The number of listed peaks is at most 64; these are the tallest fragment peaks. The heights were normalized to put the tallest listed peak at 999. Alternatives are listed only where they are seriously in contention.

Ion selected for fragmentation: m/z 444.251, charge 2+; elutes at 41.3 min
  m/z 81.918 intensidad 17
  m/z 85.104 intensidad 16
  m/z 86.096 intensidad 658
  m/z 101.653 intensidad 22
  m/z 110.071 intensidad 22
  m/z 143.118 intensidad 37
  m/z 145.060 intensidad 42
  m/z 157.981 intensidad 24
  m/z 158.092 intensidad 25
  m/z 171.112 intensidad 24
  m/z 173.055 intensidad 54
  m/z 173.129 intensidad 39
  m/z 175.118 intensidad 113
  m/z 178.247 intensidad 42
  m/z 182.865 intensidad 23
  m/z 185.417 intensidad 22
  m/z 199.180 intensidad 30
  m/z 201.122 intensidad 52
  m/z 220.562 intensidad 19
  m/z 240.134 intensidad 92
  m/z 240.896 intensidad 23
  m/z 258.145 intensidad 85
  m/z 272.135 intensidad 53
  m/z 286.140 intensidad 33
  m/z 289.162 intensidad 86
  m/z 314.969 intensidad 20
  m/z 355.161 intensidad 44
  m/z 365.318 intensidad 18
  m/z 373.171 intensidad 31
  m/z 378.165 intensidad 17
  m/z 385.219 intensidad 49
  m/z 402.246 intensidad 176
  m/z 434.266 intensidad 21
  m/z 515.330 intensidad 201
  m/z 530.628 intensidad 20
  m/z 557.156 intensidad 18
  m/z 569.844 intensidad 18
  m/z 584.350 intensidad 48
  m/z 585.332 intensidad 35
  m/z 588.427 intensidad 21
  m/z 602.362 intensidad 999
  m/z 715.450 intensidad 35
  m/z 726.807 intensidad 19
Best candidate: N[Deamidated]GISLLNR, 0.99
Modified residues: deamidation on N1
Molecular formula: C37H66N12O13
Calculated monoisotopic mass: 886.4872 Da
Explained intensity: 85%
Backbone bonds with an ion: 6 of 7
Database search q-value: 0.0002
Stretches of unproven order: N1-G2
Fragment matches: 175.118 -> y1; 289.162 -> y2; 402.246 -> y3; 515.330 -> y4; 602.362 -> y5; 715.450 -> y6; 173.055 -> b2; 286.140 -> b3; 373.171 -> b4; 158.092 -> y1-NH3; 272.135 -> y2-NH3; 385.219 -> y3-NH3; 584.350 -> y5-H2O; 585.332 -> y5-NH3; 355.161 -> b4-H2O; 145.060 -> a2; 258.145 -> a3; 143.118 -> internal GI-CO; 171.112 -> internal GI; 173.129 -> internal IS-CO; 201.122 -> internal IS; 86.096 -> imm L/I

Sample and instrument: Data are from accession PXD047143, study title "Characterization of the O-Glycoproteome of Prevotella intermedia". Species sampled: Prevotella intermedia ATCC 25611 = DSM 20706. Recorded for this sample: strain: ATCC 25611. The proteins underwent trypsin digestion. The mass spectrometer was Orbitrap Fusion Lumos.